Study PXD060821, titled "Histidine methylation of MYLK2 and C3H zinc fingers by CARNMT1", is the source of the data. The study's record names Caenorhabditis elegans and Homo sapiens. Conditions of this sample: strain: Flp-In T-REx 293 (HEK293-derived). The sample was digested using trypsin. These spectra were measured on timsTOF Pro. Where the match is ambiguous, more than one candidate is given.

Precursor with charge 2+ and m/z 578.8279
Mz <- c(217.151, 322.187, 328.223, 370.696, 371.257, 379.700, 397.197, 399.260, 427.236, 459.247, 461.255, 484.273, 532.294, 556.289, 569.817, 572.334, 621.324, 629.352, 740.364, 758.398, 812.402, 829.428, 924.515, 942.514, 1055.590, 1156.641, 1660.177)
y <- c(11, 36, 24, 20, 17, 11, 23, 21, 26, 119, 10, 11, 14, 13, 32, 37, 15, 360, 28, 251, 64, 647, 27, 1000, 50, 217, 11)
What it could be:
1) TILAEGLHFR (confidence 99%)
PTMs: none
Calculated mass: 1155.6400 Da
Precursor mass error: +1.0 ppm
Matched intensity: 94%
Bond coverage: 8 of 9
From protein: Prohibitin-2 (PHB2, Q99623)
Stretches of unproven order: F9-R10
Marked peaks: 322.187 = y_2; 328.223 = b_3; 370.696 = y_6-H2O++; 379.700 = y_6++; 399.260 = b_4; 459.247 = y_3; 569.817 = parent-H2O++; 572.334 = y_4; 629.352 = y_5; 758.398 = y_6; 812.402 = y_7-NH3; 829.428 = y_7; 924.515 = y_8-H2O; 942.514 = y_8; 1055.590 = y_9; 1156.641 = parent